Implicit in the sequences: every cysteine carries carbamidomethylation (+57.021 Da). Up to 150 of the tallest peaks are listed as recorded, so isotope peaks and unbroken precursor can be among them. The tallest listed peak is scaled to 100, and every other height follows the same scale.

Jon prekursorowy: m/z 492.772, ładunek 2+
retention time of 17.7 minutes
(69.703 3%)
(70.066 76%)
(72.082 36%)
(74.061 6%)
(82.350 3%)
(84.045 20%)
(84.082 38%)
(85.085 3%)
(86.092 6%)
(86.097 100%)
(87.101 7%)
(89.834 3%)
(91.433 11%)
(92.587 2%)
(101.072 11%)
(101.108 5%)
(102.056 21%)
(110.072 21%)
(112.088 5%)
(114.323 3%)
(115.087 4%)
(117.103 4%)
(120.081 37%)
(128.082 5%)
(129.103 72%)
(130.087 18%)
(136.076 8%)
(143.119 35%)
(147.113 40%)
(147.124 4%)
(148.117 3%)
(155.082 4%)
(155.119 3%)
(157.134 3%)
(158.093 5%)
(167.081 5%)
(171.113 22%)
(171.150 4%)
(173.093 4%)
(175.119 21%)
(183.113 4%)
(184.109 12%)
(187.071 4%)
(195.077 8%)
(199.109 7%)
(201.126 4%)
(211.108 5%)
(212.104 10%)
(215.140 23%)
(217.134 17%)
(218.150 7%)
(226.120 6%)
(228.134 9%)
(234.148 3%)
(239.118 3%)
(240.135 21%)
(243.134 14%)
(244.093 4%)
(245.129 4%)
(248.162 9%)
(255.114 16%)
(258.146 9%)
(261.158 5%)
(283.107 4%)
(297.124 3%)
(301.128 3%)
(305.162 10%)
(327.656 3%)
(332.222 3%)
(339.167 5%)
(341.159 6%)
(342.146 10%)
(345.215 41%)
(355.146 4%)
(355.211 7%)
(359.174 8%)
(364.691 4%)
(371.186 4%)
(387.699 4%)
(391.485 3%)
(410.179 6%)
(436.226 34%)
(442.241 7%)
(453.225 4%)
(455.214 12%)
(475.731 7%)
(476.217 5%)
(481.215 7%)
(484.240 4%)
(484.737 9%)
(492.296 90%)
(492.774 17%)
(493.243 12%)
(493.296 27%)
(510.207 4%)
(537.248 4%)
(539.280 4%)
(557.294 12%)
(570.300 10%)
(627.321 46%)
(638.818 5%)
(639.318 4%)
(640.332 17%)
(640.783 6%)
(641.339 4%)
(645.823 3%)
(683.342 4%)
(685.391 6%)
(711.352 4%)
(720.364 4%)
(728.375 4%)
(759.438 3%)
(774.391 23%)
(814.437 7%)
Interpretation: GLEKPDPTK
Certainty: 99%
Not ruled out: none
Calculated monoisotopic mass: 983.5288 Da
Explained intensity: 41%
Backbone bonds with an ion: 6 of 8
Source protein: Zinc finger CCHC domain-containing protein 17 (Zcchc17, Q9ESX4)
Protein positions: 172-180
Observed mass: 983.529 Da
Peptide ends: one end was not made by the enzyme
Annotation:
86.10 → imm(L/I)
70.07 → imm(P)
129.10 → y1-H2O
345.22 → y3
147.11 → y1
84.08 → imm(K-NH3)
143.12 → a2
171.11 → b2
102.06 → imm(E)
84.05 → imm(E-H2O)
130.09 → y1-NH3
640.33 → b6
492.77 → precursor++
557.29 → y5
248.16 → y2
814.44 → y7
87.10 → imm(L/I) isotope
74.06 → imm(T)
685.39 → y6
101.11 → imm(K)
641.34 → b6 isotope
720.36 → b7-NH3
539.28 → y5-H2O
85.09 → imm(K-NH3) isotope
148.12 → y1 isotope

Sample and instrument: Source organism: Mus musculus. Proximity labelling study identifying proteins near mitofusin 2: biotinylated proteins from mouse B16F10 melanoma cells stably expressing TurboID-MFN2 were enriched on streptavidin beads and analysed by proteomics. Conditions of this sample: strain: B16F10; material: cells; genotype: stable expression of TurboID-MFN2; extract: streptavidin pull-down of biotinylated proteins. Enzymatic digestion was performed using trypsin. The instrument was Q Exactive, and the fragmentation method was HCD.